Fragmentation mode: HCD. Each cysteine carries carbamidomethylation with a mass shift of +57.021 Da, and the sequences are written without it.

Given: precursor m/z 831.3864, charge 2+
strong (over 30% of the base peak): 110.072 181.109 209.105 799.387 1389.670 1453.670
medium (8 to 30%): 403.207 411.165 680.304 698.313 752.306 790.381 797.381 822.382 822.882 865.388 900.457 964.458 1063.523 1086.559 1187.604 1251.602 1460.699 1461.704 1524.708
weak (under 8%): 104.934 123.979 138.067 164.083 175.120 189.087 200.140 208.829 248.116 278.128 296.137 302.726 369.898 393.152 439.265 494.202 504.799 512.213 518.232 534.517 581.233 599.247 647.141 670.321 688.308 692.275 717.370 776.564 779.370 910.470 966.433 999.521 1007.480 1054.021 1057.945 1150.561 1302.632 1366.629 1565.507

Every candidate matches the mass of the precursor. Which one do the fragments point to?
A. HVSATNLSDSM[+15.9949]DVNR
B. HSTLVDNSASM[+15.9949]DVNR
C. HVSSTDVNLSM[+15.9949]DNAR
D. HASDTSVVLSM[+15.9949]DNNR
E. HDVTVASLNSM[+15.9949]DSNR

D (HASDTSVVLSM[+15.9949]DNNR). Matched b and y fragment ions: 2 for A, 2 for B, 3 for C, 20 for D and 2 for E.

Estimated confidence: near certain, 99%
Ion assignments:
209.105	b(2)
799.387	precursor-CH4SO 2+
110.072	immonium H
181.109	a(2)
1453.670	y(13)
1389.670	y(13)-CH4SO
822.882	precursor-NH3 2+
822.382	precursor-H2O 2+
403.207	y(3)
752.306	y(6)
865.388	y(7)
964.458	y(8)
1524.708	y(14)
797.381	b(8)
411.165	b(4)
900.457	y(8)-CH4SO
698.313	b(7)
1251.602	y(11)
1187.604	y(11)-CH4SO
1461.704	y(14)-CH4SO 13C
1086.559	y(10)-CH4SO
1460.699	y(14)-CH4SO
1063.523	y(9)
680.304	b(7)-H2O
296.137	b(3)
512.213	b(5)
599.247	b(6)
494.202	b(5)-H2O
1150.561	y(10)
1366.629	y(12)
910.470	b(9)
175.120	y(1)
688.308	y(6)-CH4SO
1302.632	y(12)-CH4SO
393.152	b(4)-H2O
581.233	b(6)-H2O
670.321	a(7)
999.521	y(9)-CH4SO
518.232	y(4)
779.370	b(8)-H2O
189.087	TS internal
278.128	b(3)-H2O